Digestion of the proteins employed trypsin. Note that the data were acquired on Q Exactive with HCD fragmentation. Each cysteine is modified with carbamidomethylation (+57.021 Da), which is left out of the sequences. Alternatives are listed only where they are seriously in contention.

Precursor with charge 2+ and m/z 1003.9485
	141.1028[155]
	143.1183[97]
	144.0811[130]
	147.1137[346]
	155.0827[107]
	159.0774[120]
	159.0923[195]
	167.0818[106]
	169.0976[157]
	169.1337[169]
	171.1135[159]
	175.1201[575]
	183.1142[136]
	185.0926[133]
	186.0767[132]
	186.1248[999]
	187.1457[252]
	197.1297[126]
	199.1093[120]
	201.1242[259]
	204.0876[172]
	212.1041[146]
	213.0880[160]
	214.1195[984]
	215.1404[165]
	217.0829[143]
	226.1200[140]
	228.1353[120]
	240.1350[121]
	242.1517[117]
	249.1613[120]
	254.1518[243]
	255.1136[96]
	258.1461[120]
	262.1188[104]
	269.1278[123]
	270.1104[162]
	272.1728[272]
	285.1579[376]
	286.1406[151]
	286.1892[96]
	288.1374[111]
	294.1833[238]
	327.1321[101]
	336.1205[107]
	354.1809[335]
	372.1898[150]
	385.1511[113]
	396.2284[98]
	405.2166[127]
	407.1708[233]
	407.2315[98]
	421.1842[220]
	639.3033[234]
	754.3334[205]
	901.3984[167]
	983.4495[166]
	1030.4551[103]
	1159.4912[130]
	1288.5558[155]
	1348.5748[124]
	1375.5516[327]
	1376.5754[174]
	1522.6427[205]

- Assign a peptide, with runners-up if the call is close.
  {"NVASLFSEEEFDSEEFK": "99%"}

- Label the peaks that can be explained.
  y1 at 147.1137, y2 at 294.1833, y5 at 639.3033, y6 at 754.3334, y7 at 901.3984, y8 at 1030.4551, y9 at 1159.4912, y11 at 1375.5516, y12 at 1522.6427, b2 at 214.1195, b3 at 285.1579, b4 at 372.1898, y3-H2O at 405.2166, b4-H2O at 354.1809, a2 at 186.1248, VAS-H2O internal at 240.1350, VAS internal at 258.1461

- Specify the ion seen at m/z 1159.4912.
  The ion observed at m/z 1159.4912 is y9. It represents the last 9 residues (EEFDSEEFK), charge 1+.

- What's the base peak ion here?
  The signal at m/z 186.1248 is annotated a2: the first 2 residues (NV), charge 1+, minus CO.